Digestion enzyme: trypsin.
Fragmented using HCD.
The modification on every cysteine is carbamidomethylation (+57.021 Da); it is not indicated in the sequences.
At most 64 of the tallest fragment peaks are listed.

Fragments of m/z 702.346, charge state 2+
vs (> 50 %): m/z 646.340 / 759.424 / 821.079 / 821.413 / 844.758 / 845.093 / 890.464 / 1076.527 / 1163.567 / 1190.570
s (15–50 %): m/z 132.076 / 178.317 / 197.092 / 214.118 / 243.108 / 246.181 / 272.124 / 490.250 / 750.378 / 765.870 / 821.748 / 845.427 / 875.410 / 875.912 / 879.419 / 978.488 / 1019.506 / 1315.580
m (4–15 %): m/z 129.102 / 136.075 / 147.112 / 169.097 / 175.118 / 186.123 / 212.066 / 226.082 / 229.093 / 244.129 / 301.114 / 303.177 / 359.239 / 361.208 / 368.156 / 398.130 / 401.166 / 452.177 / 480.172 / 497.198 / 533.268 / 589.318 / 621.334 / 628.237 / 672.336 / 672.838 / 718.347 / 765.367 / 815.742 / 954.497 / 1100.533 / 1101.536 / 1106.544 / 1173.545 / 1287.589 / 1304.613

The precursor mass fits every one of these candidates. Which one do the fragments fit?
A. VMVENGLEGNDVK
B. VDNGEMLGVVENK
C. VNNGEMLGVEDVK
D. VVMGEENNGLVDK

Choice C, VNNGEMLGVEDVK.

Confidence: high
Labelled peaks:
- y1-H2O+, 129.10
- y1+, 147.11
- a2+, 186.12
- b2-NH3+, 197.09
- b2+, 214.12
- int(NN), 229.09
- y2+, 246.18
- int(NGE), 301.11
- y3+, 361.21
- b4-NH3+, 368.16
- int(GVED), 401.17
- y4+, 490.25
- b5-NH3+, 497.20
- y5+, 589.32
- b6-NH3+, 628.24
- y6+, 646.34
- y7+, 759.42
- y8+, 890.46
- y9+, 1019.51
- y10+, 1076.53
- y11-NH3+, 1173.55
- y11+, 1190.57
- y12-NH3+, 1287.59
- y12+, 1304.61
Likely also present: NQGQVEEFDAIR, 2+, precursor 703.34. Ions: y1+ 175.12, b2+ 243.11, y3+ 359.24, y5+ 621.33, y6+ 750.38, y7+ 879.42, y8+ 978.49, y9+ 1106.54, y10+ 1163.57